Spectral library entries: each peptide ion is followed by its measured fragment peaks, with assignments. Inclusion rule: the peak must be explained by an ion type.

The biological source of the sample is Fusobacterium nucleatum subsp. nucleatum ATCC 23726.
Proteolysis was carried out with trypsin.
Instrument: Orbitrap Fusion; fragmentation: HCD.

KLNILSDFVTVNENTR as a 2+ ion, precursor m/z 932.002
175.119 15 y1
200.140 21 internal-LN-28
224.176 10 b2-18
228.135 37 internal-LN
242.187 7 b2
276.167 16 y2
338.220 11 b3-18
339.203 19 b3-17
341.219 26 internal-LNI
356.230 13 b3
390.211 13 y3
441.320 32 a4
452.288 10 b4-17
469.315 20 b4
554.404 16 a5
582.399 9 b5
616.271 7 y5-17
633.297 16 y5
732.365 11 y6
833.414 41 y7
1079.550 55 y9
1194.577 32 y10
1281.610 100 y11
1394.694 76 y12
1507.778 15 y13
1621.821 18 y14
1734.901 7 y15
ID confidence: 99%

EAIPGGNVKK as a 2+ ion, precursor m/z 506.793
129.102 26 y1-18
130.086 9 y1-17
147.113 15 y1
155.082 7 internal-PG
173.092 21 a2
183.077 18 b2-18
201.087 61 b2
268.166 4 internal-IPG
275.208 7 y2
326.147 17 internal-PGGN
350.212 37 y7^2
425.215 19 internal-PGGNV
553.310 13 internal-PGGNVK
602.363 16 y6
699.416 100 y7
ID confidence: 99%

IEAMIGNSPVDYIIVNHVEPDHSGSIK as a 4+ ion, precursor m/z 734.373
169.134 30 internal-PV-28
197.129 17 internal-PV
199.181 23 internal-II-28
203.085 18 internal-AM
215.140 61 a2
227.176 22 internal-II
243.135 88 b2
249.161 82 internal-YI-28
251.103 16 internal-DY-28
277.156 38 internal-YI
279.098 21 internal-DY
312.156 43 internal-PVD
314.172 100 b3
332.129 18 internal-EAM
351.179 17 internal-VNH
392.183 25 internal-DYI
445.213 28 b4
475.220 23 internal-PVDY
491.284 22 y5
588.306 15 internal-PVDYI
603.301 16 y11^2
628.344 49 y6
709.858 17 y13^2
766.399 31 y14^2
822.939 29 y15^2
840.424 83 y8
904.471 22 y16^2
951.457 28 y9-18
961.987 35 y17^2
969.467 48 y9
1060.048 25 y19^2
1068.535 43 y10
1205.594 26 y11
1319.638 32 y12
1418.709 25 y13
ID confidence: 98%

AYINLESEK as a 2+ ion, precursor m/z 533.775
129.102 25 y1-18
130.086 9 y1-17
136.076 90 immonium Y
147.113 18 y1
200.139 8 internal-IN-28
207.113 100 a2
228.135 27 internal-IN
235.108 35 b2
258.145 7 y2-18
276.156 5 y2
341.219 6 internal-INL
357.177 7 internal-NLE
363.188 35 y3
474.220 10 y4-18
492.231 17 y4
605.315 19 y5
702.332 9 y6-17
719.358 46 y6
832.443 39 y7
ID confidence: 99%